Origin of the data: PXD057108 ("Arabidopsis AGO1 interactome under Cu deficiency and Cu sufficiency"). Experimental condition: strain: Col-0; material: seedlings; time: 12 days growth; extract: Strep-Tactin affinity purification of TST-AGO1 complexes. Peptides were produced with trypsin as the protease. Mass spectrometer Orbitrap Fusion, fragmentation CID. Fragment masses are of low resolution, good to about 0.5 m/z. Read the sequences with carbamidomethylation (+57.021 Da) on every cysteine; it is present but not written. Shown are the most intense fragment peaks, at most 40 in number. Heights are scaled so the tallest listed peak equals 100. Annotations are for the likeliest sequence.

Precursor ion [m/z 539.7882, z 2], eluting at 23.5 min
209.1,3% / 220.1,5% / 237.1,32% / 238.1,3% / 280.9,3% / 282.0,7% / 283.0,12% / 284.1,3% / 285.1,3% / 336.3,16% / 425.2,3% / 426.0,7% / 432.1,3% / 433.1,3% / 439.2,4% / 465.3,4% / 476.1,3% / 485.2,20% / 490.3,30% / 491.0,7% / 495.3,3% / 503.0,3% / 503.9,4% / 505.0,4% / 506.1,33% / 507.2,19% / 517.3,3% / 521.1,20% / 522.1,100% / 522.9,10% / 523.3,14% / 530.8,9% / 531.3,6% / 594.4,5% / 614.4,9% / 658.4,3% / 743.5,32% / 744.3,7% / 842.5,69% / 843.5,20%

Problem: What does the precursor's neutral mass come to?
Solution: 1077.562 Da [(m/z − 1.00728) × 2].

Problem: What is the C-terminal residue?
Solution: Arginine (R).

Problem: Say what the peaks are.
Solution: 485.2 [y5], 614.4 [y6 +E], 743.5 [y7 +E], 842.5 [y8 +V], 490.3 [y9 2+ +H], 237.1 [b2 +VH], 336.3 [b3 +V], 465.3 [b4 +E], 594.4 [b5 +E], 220.1 [b2-NH3], 209.1 [a2], 530.8 [p-H2O 2+], 744.3 [y7 isotope], 843.5 [y8 isotope]

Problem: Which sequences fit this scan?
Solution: VHVEEPGGVR
Chance of being right: 99%
Alternatives: none close